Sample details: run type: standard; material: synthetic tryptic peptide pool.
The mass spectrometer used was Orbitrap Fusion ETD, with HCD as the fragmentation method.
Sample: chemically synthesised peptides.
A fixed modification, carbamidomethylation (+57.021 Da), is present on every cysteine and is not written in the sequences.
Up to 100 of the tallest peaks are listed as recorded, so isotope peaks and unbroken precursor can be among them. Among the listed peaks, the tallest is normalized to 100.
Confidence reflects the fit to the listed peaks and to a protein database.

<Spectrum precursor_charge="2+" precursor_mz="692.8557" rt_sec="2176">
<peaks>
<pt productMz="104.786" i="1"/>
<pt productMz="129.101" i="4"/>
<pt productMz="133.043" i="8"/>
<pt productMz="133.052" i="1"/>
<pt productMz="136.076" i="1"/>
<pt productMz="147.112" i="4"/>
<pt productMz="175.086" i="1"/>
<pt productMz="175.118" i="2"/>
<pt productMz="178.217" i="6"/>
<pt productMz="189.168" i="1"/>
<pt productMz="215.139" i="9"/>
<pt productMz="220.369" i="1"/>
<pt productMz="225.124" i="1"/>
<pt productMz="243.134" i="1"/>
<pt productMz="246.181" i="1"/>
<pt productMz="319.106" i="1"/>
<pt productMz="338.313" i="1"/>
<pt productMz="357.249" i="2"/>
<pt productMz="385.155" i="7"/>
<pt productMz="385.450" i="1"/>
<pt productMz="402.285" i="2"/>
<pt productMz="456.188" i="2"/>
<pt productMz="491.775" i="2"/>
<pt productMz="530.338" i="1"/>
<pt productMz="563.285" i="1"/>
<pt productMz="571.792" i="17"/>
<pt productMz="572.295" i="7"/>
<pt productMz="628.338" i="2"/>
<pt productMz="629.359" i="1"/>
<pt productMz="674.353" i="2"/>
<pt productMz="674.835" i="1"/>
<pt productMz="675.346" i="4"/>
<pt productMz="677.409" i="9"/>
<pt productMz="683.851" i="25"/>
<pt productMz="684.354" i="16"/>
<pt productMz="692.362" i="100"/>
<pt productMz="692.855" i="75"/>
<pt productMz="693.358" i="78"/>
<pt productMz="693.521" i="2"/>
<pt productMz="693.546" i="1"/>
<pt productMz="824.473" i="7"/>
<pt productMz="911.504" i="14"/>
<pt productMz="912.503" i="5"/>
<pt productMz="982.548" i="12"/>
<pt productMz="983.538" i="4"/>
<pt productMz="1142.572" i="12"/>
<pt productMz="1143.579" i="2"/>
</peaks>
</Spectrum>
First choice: ELCASFFQRVK, very high
Modifications: only the fixed ones
Molecular formula: C62H97N17O17S
Monoisotopic mass: 1383.6969 Da
Explained intensity: 71%
Bond coverage: 10 of 10
Neutral mass: 1383.697 Da
Order not fixed by the main ion series: none
Peak labels: 129.101 y1-H2O, 133.043 imm(C(cam)), 147.112 y1, 215.139 a2, 225.124 b2-H2O, 243.134 b2, 246.181 y2, 319.106 internal CAS, 385.155 b3-H2O, 402.285 y3, 456.188 b4-H2O, 491.775 y8^2, 530.338 y4, 563.285 y9-NH3^2, 571.792 y9^2, 572.295 y9^2 isotope, 628.338 y10^2, 677.409 y5, 683.851 precursor-H2O^2, 684.354 precursor-H2O^2 isotope, 692.855 precursor^2, 693.358 precursor^2 isotope, 824.473 y6, 911.504 y7, 912.503 y7 isotope, 982.548 y8, 1142.572 y9, 1143.579 y9 isotope